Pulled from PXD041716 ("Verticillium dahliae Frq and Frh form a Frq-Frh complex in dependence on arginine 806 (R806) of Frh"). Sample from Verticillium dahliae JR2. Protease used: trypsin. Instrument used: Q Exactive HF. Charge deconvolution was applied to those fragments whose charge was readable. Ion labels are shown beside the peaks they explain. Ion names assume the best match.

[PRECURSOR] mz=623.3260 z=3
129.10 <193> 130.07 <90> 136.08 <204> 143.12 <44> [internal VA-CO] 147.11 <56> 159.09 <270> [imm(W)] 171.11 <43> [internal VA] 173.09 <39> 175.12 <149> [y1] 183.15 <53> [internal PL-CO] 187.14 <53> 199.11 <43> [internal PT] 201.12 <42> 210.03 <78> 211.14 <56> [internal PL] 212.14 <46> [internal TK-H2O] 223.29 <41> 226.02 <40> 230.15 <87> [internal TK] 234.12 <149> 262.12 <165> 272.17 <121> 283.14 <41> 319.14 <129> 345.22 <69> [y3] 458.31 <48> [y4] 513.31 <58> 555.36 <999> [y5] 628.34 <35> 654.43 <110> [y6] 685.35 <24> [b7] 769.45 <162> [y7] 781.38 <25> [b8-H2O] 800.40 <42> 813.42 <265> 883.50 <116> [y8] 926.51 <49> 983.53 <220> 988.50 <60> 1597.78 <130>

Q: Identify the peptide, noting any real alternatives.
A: AGTKPTENWNDVPLVAR (99%)

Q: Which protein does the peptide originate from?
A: Protein transport protein SEC31 (BJF96_g218, A0AA45ARQ3), residues 912 to 928.

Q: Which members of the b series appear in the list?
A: b7.